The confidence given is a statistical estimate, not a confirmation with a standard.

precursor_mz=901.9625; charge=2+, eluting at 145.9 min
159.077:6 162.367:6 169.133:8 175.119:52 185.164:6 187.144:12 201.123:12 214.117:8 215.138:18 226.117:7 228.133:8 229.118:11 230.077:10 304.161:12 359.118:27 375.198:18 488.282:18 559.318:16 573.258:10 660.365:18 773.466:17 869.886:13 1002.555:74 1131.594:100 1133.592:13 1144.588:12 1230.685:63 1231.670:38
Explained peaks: 175.119 y1+, 304.161 y2+, 375.198 y3+, 488.282 y4+, 559.318 y5+, 660.365 y6+, 1002.555 y9+, 1131.594 y10+, 215.138 b2+, 187.144 a2+, 201.123 internal EV-CO, 229.118 internal EV, 230.077 internal ND, 359.118 internal NDE
Match: LTNDEVETQLTALAER - 99%
Formula: C75H127N21O30
Precursor error: +2.6 ppm
Cleavages seen: 9 of 15
Neutral mass: 1801.910 Da
Residues whose order the peaks leave open: L1-T2, N3-V6, T8-L10

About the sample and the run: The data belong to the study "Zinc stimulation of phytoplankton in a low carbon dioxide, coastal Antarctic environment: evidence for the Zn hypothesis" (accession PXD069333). Enzyme used for proteolysis: trypsin. Data acquired on Orbitrap Fusion.